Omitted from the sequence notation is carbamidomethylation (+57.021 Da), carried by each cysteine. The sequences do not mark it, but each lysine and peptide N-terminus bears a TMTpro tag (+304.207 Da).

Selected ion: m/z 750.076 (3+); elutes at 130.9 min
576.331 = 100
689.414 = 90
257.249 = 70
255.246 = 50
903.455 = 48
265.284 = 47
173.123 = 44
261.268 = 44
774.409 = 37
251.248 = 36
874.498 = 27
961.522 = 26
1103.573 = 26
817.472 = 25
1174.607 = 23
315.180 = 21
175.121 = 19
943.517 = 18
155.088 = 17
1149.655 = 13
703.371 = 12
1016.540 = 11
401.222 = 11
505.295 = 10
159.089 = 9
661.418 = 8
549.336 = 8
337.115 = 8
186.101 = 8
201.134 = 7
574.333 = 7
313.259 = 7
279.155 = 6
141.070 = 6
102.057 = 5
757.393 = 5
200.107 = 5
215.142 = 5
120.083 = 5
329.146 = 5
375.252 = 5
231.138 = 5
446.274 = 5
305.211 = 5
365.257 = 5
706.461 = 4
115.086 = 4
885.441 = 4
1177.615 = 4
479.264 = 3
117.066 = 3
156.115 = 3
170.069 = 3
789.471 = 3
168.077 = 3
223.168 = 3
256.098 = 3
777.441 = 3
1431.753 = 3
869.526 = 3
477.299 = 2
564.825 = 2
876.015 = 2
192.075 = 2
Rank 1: EAAIQGSLASLEAEQASIR
P(correct): 99%
Bond coverage: 15 of 18
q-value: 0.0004
Observed mass: 2247.206 Da
Fragment ions: b3 (576.331), b4 (689.414), y8 (903.455), y7 (774.409), b6 (874.498), b7 (961.522), y10 (1103.573), b5 (817.472), y11 (1174.607), y1 (175.121), b7-H2O (943.517), y6 (703.371), y9 (1016.540), b2 (505.295), a4 (661.418), y5 (574.333), y5-NH3^2+ (279.155), y7-NH3 (757.393), internal AEQ (329.146), y4 (446.274), y8-H2O (885.441), y14 (1431.753), a2 (477.299)

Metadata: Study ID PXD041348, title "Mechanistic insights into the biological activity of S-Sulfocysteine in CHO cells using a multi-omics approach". Sample organism: Cricetulus griseus. Experimental condition: run type: fraction series; strain: CHO-K1 GS; material: cells; extract: tryptic peptides, high pH reversed-phase fraction; fraction: fraction 2. Digestion enzyme: trypsin. Analysis was carried out on timsTOF Pro.